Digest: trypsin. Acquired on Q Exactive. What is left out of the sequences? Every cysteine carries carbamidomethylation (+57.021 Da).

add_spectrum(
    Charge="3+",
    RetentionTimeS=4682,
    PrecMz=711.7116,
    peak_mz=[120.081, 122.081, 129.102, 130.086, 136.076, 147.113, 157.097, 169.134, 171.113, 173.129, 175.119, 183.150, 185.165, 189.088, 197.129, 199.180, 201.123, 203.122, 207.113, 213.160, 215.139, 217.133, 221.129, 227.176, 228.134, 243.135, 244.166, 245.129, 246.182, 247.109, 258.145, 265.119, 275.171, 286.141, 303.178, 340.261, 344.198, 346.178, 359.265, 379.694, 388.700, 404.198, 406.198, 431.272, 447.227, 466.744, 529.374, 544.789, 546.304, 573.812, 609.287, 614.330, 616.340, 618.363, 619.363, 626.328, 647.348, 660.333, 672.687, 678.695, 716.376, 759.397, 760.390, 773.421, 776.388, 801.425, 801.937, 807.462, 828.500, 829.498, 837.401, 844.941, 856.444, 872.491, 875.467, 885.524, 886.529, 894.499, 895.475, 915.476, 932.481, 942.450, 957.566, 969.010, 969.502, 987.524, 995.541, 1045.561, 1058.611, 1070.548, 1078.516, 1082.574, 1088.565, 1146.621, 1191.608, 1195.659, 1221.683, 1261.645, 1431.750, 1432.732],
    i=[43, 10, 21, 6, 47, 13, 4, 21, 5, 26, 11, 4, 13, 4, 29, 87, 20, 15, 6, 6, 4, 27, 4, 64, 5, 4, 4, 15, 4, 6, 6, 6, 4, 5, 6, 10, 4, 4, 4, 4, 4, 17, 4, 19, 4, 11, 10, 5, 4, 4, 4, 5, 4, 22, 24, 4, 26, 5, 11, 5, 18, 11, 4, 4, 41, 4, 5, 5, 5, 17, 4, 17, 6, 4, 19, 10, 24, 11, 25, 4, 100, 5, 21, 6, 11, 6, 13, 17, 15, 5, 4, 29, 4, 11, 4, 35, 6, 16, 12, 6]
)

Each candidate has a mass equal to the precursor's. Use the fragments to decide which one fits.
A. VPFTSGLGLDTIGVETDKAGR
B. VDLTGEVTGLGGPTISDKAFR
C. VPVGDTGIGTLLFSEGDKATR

(A)
Looking at matched b and y ions, we get 26 for A, 2 for B and 6 for C.

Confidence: confident, 99%
Interpreted peaks:
932.481: y9
120.081: imm F
776.388: y7
197.129: b2
647.348: y6
895.475: y18 2+
169.134: a2
431.272: y4
875.467: y8
716.376: y14 2+
1045.561: y10
844.941: y17 2+
1261.645: y12
1431.750: y14
759.397: b8
175.119: y1
1146.621: y11
969.502: b10-H2O
466.744: y9 2+
987.524: b10
303.178: y3
969.010: y19 2+
258.145: int SGL
1070.548: b11-H2O
286.141: int GLD
228.134: int GLG
546.304: y5
573.812: y11 2+
1088.565: b11
872.491: b9
801.425: y16 2+
379.694: y7-H2O 2+
346.178: int PFT
388.700: y7 2+
344.198: b3
Likely co-fragmented peptide: IILSTSYDGLIVK (2+), giving y1 147.113, b2 227.176, y2 246.182, b3 340.261, y3 359.265, y5 529.374, y7 807.462, y8 894.499, y9 995.541, y10 1082.574, y11 1195.659